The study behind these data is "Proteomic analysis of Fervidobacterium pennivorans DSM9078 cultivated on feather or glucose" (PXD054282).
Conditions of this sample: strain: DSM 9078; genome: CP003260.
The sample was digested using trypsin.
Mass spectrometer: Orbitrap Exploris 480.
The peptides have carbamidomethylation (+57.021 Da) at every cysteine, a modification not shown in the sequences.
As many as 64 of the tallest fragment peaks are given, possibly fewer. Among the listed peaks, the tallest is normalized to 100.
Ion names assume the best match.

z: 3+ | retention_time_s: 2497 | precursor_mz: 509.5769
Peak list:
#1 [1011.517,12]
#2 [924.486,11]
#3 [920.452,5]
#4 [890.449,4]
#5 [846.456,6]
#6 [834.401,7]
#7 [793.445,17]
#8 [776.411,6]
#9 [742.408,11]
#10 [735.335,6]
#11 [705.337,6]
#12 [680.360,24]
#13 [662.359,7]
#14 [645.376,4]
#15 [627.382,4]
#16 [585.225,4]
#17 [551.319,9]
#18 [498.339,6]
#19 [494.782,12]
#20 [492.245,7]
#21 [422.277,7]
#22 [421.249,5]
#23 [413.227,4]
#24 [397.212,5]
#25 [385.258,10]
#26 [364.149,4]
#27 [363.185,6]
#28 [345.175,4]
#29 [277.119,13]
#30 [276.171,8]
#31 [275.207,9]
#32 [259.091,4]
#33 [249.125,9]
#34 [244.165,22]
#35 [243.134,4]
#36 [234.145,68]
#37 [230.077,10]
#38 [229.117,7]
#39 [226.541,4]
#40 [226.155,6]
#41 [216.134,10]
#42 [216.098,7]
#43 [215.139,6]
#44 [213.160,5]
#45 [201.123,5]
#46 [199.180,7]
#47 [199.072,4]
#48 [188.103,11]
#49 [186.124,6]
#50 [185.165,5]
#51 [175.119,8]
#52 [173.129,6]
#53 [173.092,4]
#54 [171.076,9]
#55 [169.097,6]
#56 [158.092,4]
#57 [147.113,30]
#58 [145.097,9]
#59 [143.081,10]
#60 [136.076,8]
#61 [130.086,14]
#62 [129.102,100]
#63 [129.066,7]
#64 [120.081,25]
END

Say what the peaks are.
120.081: Imm-F
129.102: y1-H2O
130.086: y1-NH3
147.113: y1
188.103: a2
199.072: b2-NH3
216.098: b2
275.207: y2
422.277: y3
551.319: y4
585.225: b6-H2O
680.360: y5
776.411: y6-NH3
793.445: y6
924.486: y7
1011.517: y8

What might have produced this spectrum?
NTDNASMIEEFKK (almost certain, 99%)

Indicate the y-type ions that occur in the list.
y1, y2, y3, y4, y5, y6, y7 and y8.

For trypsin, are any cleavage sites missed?
Yes, 1: after K12.

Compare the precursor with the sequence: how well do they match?
Against the calculated m/z of 509.5767, the error is +0.4 ppm.